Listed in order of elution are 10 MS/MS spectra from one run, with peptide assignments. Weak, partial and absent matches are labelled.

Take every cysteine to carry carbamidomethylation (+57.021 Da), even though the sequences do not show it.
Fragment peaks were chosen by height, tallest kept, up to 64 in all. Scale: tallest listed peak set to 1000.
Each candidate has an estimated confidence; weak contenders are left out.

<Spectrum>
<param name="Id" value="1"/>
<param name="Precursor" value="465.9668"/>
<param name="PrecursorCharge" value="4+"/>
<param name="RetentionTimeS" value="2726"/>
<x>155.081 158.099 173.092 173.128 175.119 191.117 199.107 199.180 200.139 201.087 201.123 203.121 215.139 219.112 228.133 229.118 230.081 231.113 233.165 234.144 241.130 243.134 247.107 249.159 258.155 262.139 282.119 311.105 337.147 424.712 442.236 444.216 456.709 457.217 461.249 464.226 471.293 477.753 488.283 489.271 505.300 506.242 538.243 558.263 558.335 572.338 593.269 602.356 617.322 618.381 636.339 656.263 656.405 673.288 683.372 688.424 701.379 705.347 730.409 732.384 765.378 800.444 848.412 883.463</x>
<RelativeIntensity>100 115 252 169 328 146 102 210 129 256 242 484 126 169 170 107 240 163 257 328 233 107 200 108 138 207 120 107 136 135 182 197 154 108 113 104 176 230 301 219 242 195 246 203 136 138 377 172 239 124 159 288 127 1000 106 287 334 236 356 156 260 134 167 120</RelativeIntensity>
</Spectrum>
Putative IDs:
- TREGNDLYM[Oxidation]EMKE[Methyl]SK: tentative
- TREGNDLYM[Oxidation]EMK[Methyl]ESK: doubtful
Localization is not certain.
Assignments under the best match:
ion	m/z
y2	234.144
y4	505.300
y5	636.339
y6	765.378
y7++	456.709
y8++	538.243
b2	258.155
b4	444.216
b5	558.263
b6	673.288
b6++	337.147
y7-CH4SO	848.412
y7-CH4SO++	424.712
y8-CH4SO++	506.242
b2-NH3	241.130
b6-NH3	656.263
internal REGN	457.217

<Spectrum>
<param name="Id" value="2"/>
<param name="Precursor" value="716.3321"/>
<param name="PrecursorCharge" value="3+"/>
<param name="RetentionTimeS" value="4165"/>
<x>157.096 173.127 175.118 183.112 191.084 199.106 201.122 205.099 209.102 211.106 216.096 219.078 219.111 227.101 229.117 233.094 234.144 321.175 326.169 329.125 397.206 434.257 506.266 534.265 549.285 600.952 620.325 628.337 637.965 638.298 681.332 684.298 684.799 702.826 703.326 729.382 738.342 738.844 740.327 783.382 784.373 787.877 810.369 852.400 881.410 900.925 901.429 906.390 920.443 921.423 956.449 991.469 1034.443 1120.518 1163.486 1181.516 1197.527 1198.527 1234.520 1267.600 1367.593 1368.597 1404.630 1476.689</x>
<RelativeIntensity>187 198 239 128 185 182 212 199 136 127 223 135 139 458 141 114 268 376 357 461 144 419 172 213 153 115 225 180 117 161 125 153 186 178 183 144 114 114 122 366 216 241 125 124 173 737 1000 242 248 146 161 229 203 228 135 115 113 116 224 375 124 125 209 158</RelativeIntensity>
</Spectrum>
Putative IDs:
- GVAMN[Deamidated]PVDHPHGGGEGRTSGGR as its M+1 isotope: tentative
- GVAMNPVDHPHGGGEGRTSGGR as its M+2 isotope: doubtful
A deamidated peptide is hard to tell from a heavier isotope of the unmodified one.
Assignments under the best match:
ion	m/z
y1	175.118
y14++	681.332
y15	1476.689
y15++	738.844
b2	157.096

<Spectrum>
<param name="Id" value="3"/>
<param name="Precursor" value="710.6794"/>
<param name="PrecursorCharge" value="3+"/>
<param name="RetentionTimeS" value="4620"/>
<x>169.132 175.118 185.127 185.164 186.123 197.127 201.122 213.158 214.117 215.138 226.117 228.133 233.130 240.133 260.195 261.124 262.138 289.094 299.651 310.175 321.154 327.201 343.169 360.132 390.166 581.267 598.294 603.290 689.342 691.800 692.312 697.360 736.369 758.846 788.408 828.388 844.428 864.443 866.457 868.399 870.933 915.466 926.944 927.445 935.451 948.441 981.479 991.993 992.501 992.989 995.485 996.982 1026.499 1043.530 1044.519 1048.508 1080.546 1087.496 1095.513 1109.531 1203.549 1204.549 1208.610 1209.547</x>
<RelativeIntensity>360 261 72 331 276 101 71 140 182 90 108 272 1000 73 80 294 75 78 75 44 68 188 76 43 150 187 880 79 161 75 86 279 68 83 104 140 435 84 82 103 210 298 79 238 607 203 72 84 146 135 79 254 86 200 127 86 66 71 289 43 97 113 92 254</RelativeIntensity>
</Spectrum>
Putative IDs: unidentified

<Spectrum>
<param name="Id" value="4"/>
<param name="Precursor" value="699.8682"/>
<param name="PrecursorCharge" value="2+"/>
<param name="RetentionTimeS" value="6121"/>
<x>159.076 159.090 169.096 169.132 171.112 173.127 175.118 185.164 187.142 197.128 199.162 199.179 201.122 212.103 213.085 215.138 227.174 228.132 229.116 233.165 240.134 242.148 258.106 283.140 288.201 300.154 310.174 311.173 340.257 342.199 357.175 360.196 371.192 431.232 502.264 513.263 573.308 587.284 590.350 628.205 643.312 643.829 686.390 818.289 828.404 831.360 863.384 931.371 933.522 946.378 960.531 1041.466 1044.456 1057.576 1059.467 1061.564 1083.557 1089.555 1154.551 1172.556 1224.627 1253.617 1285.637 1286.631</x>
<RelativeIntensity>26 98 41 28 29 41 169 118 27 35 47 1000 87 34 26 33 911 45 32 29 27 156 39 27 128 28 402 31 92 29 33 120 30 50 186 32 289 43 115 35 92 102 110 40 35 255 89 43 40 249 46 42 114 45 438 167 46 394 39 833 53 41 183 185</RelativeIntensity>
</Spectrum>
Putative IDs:
- ILLLDCPLEYK plus a sodium ion in place of a proton (+21.982 Da), site not determined: fairly confident
Assignments:
ion	m/z
y2	310.174
y8	1059.467
y9	1172.556
y10	1285.637
b2	227.174
b3	340.257
b5	590.350
b9	1089.555
y8-H2O	1041.466
y9-H2O	1154.551
a2	199.179
a9	1061.564
y10 iso1	1286.631

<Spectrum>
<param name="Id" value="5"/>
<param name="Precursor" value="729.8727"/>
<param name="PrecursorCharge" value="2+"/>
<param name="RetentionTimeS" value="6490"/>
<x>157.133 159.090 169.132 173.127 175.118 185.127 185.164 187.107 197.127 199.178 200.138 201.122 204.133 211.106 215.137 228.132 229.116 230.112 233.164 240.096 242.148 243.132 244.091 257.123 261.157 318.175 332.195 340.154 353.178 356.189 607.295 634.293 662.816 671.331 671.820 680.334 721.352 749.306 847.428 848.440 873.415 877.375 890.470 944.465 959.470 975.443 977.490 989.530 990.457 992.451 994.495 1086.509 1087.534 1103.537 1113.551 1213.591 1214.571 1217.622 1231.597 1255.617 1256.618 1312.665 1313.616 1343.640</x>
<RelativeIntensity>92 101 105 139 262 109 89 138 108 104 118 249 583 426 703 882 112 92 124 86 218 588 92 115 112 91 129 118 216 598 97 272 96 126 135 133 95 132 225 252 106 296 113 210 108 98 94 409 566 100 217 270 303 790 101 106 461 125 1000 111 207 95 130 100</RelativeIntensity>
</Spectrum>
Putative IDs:
- VQQLLQDFFNGK with a sodium ion in place of a proton (+21.982 Da) (unlocalised): fairly confident
Assignments:
ion	m/z
y2	204.133
y3	318.175
y7	877.375
y8	990.457
y9	1103.537
y10	1231.597
y11++	680.334
b2	228.132
b3	356.189
b7	847.428
b8	994.495
b10	1255.617
y2-NH3	187.107
y9-NH3	1086.509
y10-H2O	1213.591
y10-NH3	1214.571
y10-H2O++	607.295
y11-H2O++	671.331
y11-NH3++	671.820
b2-NH3	211.106
a2	200.138
parent-NH3++	721.352
internal QL	242.148
internal QQ	257.123

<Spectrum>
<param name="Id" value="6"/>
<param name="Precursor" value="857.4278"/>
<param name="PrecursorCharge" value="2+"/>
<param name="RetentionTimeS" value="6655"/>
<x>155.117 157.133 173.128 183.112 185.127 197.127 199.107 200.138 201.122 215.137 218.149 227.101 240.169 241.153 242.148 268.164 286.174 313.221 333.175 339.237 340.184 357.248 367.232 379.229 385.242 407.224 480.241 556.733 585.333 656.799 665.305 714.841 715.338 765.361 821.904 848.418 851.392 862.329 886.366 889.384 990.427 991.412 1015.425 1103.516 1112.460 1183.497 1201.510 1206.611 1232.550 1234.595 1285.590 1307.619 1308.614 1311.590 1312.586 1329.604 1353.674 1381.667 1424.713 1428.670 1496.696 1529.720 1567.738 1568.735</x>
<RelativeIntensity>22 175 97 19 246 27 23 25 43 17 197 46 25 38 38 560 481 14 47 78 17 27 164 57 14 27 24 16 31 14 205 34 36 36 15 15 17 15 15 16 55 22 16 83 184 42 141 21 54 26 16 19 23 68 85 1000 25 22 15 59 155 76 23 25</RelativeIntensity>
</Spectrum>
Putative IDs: not identified

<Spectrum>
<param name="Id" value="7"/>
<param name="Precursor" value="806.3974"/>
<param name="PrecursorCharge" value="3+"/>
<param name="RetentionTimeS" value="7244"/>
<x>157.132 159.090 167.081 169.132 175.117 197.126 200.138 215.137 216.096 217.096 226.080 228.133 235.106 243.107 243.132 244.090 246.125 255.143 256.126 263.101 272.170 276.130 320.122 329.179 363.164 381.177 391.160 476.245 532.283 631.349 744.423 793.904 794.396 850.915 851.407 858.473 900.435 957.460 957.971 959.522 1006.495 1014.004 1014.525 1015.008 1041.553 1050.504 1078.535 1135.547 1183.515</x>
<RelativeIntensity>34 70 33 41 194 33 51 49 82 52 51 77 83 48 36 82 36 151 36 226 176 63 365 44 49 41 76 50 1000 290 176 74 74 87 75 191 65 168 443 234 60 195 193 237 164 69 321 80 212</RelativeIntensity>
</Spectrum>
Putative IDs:
- FDGALNVDVTEFQTNLVPYPR with a sodium ion in place of a proton (+21.982 Da); the site is not settled: fairly confident
Assignments:
ion	m/z
y1	175.117
y2	272.170
y4	532.283
y5	631.349
y7	858.473
y8	959.522
y14++	850.915
y15++	900.435
y16++	957.460
y17++	1014.004
y20++	1135.547
b2	263.101
b3	320.122
b4	391.160
b11	1183.515
y2-NH3	255.143
a2	235.106
a4	363.164
internal VP-CO	169.132
internal VP	197.126
internal LN-CO	200.138
internal TN	216.096
internal LN	228.133
internal DGA	244.090
internal FQ	276.130
internal TNL	329.179

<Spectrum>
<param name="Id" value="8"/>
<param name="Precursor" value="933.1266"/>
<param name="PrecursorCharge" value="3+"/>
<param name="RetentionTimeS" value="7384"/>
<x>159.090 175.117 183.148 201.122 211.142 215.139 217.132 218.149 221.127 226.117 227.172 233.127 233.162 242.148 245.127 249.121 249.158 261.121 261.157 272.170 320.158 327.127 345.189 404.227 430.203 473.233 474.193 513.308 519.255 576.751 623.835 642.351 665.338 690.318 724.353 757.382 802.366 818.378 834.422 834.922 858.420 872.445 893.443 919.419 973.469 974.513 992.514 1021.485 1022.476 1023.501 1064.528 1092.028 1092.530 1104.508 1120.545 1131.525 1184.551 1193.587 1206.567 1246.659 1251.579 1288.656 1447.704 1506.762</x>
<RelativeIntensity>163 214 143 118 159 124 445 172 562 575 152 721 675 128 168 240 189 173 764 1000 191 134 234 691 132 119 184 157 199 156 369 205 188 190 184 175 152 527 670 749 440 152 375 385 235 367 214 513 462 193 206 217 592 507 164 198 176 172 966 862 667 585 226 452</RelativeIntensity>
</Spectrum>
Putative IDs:
- AGPFGQLFRPDNFVFGQTGAGNN[Deamidated]WAK: fairly confident
Assignments:
ion	m/z
y2	218.149
y3	404.227
y4	519.255
y6	690.318
y8	818.378
y9	919.419
y11	1104.508
y12	1251.579
y20++	1120.545
y21++	1184.551
b3	226.117
b5	430.203
b9	974.513
b13	1447.704
b13++	724.353
y2-NH3	201.122
b22-NH3++	1131.525
internal PDN	327.127
internal PDNF	474.193
imm(W)	159.090

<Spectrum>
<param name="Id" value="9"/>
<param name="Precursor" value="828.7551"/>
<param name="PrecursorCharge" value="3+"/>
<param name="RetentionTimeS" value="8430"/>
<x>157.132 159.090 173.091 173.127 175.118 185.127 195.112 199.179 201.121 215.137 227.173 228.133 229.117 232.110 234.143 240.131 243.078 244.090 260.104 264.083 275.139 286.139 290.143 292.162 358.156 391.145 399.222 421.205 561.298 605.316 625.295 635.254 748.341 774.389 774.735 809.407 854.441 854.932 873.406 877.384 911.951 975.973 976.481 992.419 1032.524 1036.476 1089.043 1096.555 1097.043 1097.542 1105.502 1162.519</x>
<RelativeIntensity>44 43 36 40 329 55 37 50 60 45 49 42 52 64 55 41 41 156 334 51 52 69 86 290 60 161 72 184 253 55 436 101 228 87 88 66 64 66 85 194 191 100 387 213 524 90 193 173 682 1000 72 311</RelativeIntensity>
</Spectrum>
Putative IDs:
- YKELQDIIAILGLDELSEEDR and a sodium ion in place of a proton (+21.982 Da), position not fixed by the fragments: fairly confident
Assignments:
ion	m/z
y1	175.118
y2	290.143
y5	635.254
y6	748.341
y7	877.384
y8	992.419
y9	1105.502
y10	1162.519
y16++	911.951
y17++	975.973
y18++	1032.524
y19++	1097.043
y20+++	774.389
b2	292.162
b3	421.205
b9	1096.555
b10++	605.316
b2-NH3	275.139
b19-H2O++	1089.043
internal IA-CO	157.132
internal LS-CO	173.127
internal IA	185.127
internal II-CO	199.179
internal LS	201.121
internal II	227.173
internal LD	229.117
internal GLD	286.139
internal LDE	358.156
internal LGLD	399.222
y19++ iso1	1097.542

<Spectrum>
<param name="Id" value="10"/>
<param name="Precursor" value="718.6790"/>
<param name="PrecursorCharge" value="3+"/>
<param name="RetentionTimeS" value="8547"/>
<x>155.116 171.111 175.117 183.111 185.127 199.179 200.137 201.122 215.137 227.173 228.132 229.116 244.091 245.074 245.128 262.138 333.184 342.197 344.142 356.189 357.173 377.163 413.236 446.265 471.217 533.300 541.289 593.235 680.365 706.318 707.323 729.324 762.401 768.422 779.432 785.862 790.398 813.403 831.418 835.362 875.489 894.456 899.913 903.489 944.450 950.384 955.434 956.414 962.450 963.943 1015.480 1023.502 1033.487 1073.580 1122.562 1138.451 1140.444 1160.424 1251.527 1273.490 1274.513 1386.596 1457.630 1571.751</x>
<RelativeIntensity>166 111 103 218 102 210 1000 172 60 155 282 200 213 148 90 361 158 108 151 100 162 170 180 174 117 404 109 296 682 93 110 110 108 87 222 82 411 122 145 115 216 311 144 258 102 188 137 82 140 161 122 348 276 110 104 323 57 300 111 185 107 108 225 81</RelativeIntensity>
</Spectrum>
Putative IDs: unidentified

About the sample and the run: Cleavage enzyme: trypsin. The data come from Q Exactive.